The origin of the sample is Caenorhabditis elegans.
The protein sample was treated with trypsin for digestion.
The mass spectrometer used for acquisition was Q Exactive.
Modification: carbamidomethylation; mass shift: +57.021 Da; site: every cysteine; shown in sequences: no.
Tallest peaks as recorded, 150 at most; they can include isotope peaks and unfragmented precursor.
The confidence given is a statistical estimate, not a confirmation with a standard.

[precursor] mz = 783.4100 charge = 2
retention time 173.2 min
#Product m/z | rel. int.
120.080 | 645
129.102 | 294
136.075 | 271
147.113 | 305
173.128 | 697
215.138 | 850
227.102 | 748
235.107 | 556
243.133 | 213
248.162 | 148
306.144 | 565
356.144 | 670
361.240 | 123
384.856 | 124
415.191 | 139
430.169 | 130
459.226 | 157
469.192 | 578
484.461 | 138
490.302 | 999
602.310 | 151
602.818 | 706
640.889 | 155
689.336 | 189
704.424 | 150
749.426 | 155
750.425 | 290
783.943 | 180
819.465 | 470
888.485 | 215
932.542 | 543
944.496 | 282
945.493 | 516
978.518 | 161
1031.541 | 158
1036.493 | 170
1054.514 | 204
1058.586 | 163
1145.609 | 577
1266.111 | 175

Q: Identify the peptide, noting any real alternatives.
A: ELEDFIDTLPFVK 99%

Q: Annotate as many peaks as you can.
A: 147.113 -> y1, 490.302 -> y4, 819.465 -> y7, 932.542 -> y8, 243.133 -> b2, 129.102 -> y1-H2O, 469.192 -> b4-H2O, 215.138 -> a2, 120.080 -> imm(F)

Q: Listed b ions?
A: b2.

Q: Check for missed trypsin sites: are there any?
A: The peptide contains none.

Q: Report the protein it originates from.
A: Fatty Acid CoA Synthetase family (acs-11, Q20264), residues 412 to 424.